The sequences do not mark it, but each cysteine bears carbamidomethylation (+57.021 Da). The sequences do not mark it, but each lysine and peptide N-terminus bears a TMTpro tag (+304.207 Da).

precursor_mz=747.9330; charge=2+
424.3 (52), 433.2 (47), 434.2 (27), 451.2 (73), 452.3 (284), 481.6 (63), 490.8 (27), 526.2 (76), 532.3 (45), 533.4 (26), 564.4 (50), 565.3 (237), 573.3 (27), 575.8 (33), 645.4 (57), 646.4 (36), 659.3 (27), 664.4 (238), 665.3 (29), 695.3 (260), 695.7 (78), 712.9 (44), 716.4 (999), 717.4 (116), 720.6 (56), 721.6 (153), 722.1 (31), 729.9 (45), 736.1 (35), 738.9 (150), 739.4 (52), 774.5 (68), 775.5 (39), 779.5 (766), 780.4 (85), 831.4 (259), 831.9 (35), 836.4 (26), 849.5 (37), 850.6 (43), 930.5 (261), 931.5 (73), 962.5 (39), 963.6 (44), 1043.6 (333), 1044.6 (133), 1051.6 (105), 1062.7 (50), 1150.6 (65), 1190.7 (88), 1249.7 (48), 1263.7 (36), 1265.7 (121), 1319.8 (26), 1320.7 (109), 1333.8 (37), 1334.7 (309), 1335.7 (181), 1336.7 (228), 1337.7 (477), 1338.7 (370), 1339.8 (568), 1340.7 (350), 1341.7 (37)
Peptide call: FLVDGSGAVVAR, 99%
Mods: only the fixed ones
Chemical formula: C61[13C]7H112N16[15N]2O19
Theoretical neutral mass: 1493.8527 Da
Error: -0.8 ppm
Share of listed intensity explained: 50%
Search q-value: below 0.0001
Measured neutral mass: 1493.851 Da
Order not shown by the fragments: S6-A8
Peak identities:
| m/z | ion |
|---|---|
| 659.3 | y7 |
| 716.4 | y8 |
| 831.4 | y9 |
| 930.5 | y10 |
| 1043.6 | y11 |
| 452.3 | b1 |
| 565.3 | b2 |
| 664.4 | b3 |
| 779.5 | b4 |
| 836.4 | b5 |
| 1051.6 | b8 |
| 1150.6 | b9 |
| 1249.7 | b10 |
| 1320.7 | b11 |
| 962.5 | b7-H2O |
| 424.3 | a1 |
| 738.9 | precursor-H2O²⁺ |
| 665.3 | b3 isotope |
| 717.4 | y8 isotope |
| 780.4 | b4 isotope |
| 931.5 | y10 isotope |
| 1044.6 | y11 isotope |

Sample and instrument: The sample was sourced from Streptomyces formicae. Digestion protease: trypsin. The fragmentation method was CID, and the measurements were made on Orbitrap Eclipse. Expect fragment mass errors of up to 0.5 m/z.